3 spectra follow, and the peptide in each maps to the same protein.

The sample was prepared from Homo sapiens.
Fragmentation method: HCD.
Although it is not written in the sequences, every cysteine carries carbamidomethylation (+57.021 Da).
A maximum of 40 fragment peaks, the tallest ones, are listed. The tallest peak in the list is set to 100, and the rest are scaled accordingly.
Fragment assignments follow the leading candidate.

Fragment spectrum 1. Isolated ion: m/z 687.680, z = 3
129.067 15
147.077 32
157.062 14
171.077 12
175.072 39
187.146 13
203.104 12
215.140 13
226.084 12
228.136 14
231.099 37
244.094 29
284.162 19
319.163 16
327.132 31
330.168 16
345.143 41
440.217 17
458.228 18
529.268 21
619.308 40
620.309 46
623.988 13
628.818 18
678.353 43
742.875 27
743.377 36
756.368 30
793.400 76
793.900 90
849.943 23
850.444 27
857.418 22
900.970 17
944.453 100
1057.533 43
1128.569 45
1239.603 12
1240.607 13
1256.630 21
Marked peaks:
m/z 319.163: y3 +GDK
m/z 619.308: y7
m/z 756.368: y8 +H
m/z 857.418: y9 +T
m/z 944.453: y10 +S
m/z 1057.533: y11 +I
m/z 529.268: y11(2+)
m/z 1128.569: y12 +A
m/z 1256.630: y13 +Q
m/z 628.818: y13(2+)
m/z 678.353: y14(2+) +V
m/z 742.875: y15(2+) +E
m/z 793.400: y16(2+) +T
m/z 849.943: y17(2+) +L
m/z 175.072: b2 +SS
m/z 1239.603: y13-NH3
m/z 620.309: y13-NH3(2+)
m/z 157.062: b2-H2O
m/z 244.094: b3-H2O
m/z 345.143: b4-H2O
m/z 458.228: b5-H2O
m/z 147.077: a2
m/z 187.146: int TL-CO
m/z 203.104: int TE-CO
m/z 215.140: int TL
m/z 228.136: int VQ
m/z 231.099: int TE
m/z 330.168: int TEV
m/z 743.377: y15(2+) M+1
m/z 793.900: y16(2+) M+1
m/z 850.444: y17(2+) M+1
m/z 1240.607: y13-NH3 M+1
Proposed sequence: SSSTLTEVQAISTHGGSVGDK (very strong)

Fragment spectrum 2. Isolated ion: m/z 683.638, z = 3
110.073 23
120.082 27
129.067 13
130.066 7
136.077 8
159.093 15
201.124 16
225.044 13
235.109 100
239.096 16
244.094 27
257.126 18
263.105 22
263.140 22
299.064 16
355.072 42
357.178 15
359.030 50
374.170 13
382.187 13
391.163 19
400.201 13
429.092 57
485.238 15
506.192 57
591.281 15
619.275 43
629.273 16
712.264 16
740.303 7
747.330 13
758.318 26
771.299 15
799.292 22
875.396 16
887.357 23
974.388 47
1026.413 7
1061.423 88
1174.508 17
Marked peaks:
m/z 263.140: y2 +PF
m/z 400.201: y3 +H
m/z 629.273: y5 +ND
m/z 758.318: y6 +E
m/z 887.357: y7 +E
m/z 974.388: y8 +S
m/z 1061.423: y9 +S
m/z 1174.508: y10 +L
m/z 263.105: b2 +DF
m/z 391.163: b3 +Q
m/z 506.192: b4 +D
m/z 619.275: b5 +I
m/z 747.330: b6 +Q
m/z 875.396: b7 +Q
m/z 382.187: y3-H2O
m/z 740.303: y6-H2O
m/z 235.109: a2
m/z 591.281: a5
m/z 201.124: int LS
m/z 244.094: int QD
m/z 257.126: int QQ
m/z 357.178: int QDI
m/z 485.238: int QDIQ
m/z 110.073: H immonium
m/z 120.082: F immonium
Proposed sequence: DFQDIQQLSSEENDHPF (very strong)

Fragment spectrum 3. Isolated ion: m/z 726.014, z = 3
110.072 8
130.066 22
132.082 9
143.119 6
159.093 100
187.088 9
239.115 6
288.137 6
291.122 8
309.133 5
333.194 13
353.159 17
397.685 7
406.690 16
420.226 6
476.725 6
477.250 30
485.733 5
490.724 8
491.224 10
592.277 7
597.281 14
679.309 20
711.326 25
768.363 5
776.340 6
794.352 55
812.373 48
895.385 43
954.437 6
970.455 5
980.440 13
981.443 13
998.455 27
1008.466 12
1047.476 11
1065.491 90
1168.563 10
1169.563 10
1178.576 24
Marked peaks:
m/z 333.194: y2 +WK
m/z 420.226: y3 +S
m/z 477.250: y4 +G
m/z 592.277: y5 +D
m/z 679.309: y6 +S
m/z 895.385: y8 +TD
m/z 1008.466: y9 +L
m/z 1065.491: y10 +G
m/z 1178.576: y11 +I
m/z 239.115: b2 +HT
m/z 353.159: b3 +N
m/z 597.281: b5 +PF
m/z 711.326: b6 +N
m/z 812.373: b7 +T
m/z 406.690: b7(2+)
m/z 998.455: b8 +W
m/z 1168.563: b10 +IG
m/z 1047.476: y10-H2O
m/z 397.685: b7-H2O(2+)
m/z 980.440: b8-H2O
m/z 490.724: b8-H2O(2+)
m/z 970.455: a8
m/z 288.137: int TW
m/z 110.072: H immonium
m/z 159.093: W immonium
m/z 491.224: b8-H2O(2+) M+1
m/z 981.443: b8-H2O M+1
m/z 1169.563: b10 M+1
Proposed sequence: HTNPFNTWIGLTDSDGSWK (very strong)

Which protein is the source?
Asialoglycoprotein receptor 2 (ASGR2, P07307).

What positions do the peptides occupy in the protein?
DFQDIQQLSSEENDHPF (4-20), SSSTLTEVQAISTHGGSVGDK (104-124), HTNPFNTWIGLTDSDGSWK (227-245).

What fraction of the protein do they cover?
In residues: 57 of 311, or 18%.